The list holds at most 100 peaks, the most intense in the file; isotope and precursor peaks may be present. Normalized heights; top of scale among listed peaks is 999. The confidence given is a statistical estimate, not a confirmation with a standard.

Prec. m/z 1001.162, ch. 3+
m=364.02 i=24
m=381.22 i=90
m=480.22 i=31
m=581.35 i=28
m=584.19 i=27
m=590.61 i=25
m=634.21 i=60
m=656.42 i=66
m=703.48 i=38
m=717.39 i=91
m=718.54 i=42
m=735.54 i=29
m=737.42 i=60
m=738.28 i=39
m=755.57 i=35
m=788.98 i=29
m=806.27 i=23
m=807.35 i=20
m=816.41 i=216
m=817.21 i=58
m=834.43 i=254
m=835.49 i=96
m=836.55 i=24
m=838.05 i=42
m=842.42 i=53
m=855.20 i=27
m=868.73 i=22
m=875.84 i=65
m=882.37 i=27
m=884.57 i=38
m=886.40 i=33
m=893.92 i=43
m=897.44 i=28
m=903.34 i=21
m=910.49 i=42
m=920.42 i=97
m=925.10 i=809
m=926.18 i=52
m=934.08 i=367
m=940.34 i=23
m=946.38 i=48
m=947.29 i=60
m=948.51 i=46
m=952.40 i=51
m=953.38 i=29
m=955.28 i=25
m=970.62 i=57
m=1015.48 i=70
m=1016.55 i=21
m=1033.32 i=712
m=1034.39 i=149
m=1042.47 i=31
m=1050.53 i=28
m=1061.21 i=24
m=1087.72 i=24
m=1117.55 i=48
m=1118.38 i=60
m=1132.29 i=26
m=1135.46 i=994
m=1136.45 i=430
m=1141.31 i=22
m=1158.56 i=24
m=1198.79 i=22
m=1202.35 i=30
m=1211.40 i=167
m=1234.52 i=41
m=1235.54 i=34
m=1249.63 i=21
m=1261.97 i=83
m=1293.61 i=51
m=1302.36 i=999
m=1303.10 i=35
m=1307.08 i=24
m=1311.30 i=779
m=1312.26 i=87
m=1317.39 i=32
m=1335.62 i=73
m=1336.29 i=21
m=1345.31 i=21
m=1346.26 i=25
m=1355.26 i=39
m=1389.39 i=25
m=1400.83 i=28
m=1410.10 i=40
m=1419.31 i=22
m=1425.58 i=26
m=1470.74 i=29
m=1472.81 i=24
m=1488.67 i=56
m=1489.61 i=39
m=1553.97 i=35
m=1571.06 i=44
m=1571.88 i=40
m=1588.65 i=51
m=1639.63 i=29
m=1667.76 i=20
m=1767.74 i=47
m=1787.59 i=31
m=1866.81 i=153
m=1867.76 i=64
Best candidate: YSQPEDSLIPFFEITVPESQLTVSQF 0.90
Calculated monoisotopic mass: 3000.4644 Da
Matched intensity: 66%
Taxon: Homo sapiens
Observed mass: 3000.464 Da
Order not shown by the fragments: Y1-L8, P10-I14, P17-L21, S24-F26
Peak annotations:
381.22 y3
480.22 y4
581.35 y5
903.34 b8-NH3
920.42 b8
925.10 b16-H2O²⁺
934.08 b16²⁺
1015.48 b9-H2O
1016.55 b9-H2O isotope
1033.32 b9
1034.39 b9 isotope
1117.55 y10-H2O
1135.46 y10
1136.45 y10 isotope
1211.40 b21²⁺
1234.52 y11
1235.54 y11 isotope
1261.97 b22²⁺
1302.36 b23-H2O²⁺
1311.30 b23²⁺
1335.62 y12
1767.74 b15
1866.81 b16
1867.76 b16 isotope

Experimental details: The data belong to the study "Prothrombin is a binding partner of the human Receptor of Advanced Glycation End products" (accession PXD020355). The sample is from Homo sapiens. Recorded for this sample: material: plasma; extract: pull-down eluate, SDS-PAGE gel band, trypsin and chymotrypsin in-gel digest; fraction: gel spot 37. Proteolysis: trypsin. The mass spectrometer used was LTQ Orbitrap, with CID as the fragmentation method. Fragment tolerance: 0.5 m/z.